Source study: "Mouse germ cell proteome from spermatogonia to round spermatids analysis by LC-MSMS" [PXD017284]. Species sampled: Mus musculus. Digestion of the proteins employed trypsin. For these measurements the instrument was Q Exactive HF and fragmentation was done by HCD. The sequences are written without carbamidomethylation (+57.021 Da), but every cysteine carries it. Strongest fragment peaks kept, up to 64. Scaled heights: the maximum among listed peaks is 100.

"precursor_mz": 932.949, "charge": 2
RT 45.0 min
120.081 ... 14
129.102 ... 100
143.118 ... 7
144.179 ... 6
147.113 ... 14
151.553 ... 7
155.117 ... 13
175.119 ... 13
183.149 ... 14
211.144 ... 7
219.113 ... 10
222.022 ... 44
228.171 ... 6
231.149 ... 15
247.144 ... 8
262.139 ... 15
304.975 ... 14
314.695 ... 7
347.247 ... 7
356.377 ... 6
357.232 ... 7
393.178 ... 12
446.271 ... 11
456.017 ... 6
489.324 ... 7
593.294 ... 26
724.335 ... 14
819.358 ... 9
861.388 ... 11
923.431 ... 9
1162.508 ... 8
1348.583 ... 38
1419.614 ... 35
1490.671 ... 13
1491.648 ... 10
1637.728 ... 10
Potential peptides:
#1 KVFAAGEETAHMSLMDK - 0.99
Chemical formula: C80H129N21O26S2
Intensity explained: 68%
Backbone bonds with an ion: 11 of 16
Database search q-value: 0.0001
Source protein: Replication factor C subunit 1 (Rfc1, P35601)
Position in protein: 838-854
Protein's organism: Mus musculus
Observed mass: 1863.883 Da
Stretches of unproven order: K1-V2, G6-E7, E8-A10, S13-L14
Annotation:
129.102	y1-H2O
1348.583	y12
1419.614	y13
593.294	y5
262.139	y2
147.113	y1
724.335	y6
120.081	imm. F
1490.671	y14
393.178	y3
446.271	b4
861.388	y7
1637.728	y15
219.113	internal FA
819.358	y15++
1162.508	y10
247.144	internal VF
211.144	b2-NH3
347.247	a3
357.232	b3-H2O
228.171	b2